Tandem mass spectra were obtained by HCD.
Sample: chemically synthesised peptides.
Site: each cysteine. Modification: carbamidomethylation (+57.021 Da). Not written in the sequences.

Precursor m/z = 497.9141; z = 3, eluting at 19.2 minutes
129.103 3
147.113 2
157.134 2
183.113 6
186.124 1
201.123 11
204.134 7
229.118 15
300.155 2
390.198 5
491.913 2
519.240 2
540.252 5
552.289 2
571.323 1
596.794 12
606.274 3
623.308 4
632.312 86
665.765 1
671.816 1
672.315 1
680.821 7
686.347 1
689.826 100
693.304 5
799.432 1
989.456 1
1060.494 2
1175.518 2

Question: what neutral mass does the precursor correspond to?
Computed: 1490.720 Da. Method: (m/z − 1.00728) × 3.

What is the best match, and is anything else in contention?
LDALRTESSEGEGK, probability 99%

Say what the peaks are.
147.113 (y1+), 204.134 (y2+), 390.198 (y4+), 519.240 (y5+), 606.274 (y6+), 693.304 (y7+), 540.252 (y10++), 596.794 (y11++), 632.312 (y12++), 689.826 (y13++), 229.118 (b2+), 300.155 (b3+), 799.432 (b7+), 129.103 (y1-H2O+), 186.124 (y2-H2O+), 623.308 (y12-H2O++), 680.821 (y13-H2O++), 201.123 (a2+), 491.913 (precursor-H2O+++)

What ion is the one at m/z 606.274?
Peak m/z 606.274 -> y6+: the last 6 residues (SEGEGK), charge 1+.

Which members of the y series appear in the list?
y1, y2, y4, y5, y6, y7, y10, y11, y12 and y13.